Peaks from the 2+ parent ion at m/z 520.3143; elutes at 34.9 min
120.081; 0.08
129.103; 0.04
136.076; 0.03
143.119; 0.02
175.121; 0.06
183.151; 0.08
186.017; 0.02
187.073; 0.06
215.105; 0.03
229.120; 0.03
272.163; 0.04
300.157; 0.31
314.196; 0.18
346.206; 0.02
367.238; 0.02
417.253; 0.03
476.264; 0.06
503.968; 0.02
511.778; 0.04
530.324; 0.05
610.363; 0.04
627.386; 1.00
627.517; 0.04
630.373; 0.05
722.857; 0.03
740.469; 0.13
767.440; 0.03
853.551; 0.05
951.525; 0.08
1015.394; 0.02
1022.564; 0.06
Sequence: ADLLPILER [almost certain]
Modified residues: none; Formula: C47H82N12O14; Bond coverage: 6 of 8; Neutral mass: 1038.614 Da
Annotation: y1+ 175.121 | y3+ 417.253 | y4+ 530.324 | y5+ 627.386 | y5++ 314.196 | y6+ 740.469 | y7+ 853.551 | b2+ 187.073 | b3+ 300.157 | y5-NH3+ 610.363 | a3+ 272.163 | internal-DL 229.120

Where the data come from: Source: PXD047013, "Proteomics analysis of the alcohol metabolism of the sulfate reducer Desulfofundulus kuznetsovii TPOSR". Sample: Desulfofundulus sp. TPOSR. Sample conditions: strain: TPOSR (DSM 110707); genome: GCF_011393055.1; material: cells; treatment: methanol (20 mM) as electron donor; time: mid-exponential phase. The digesting enzyme was trypsin. Instrument: Orbitrap Exploris 480, HCD.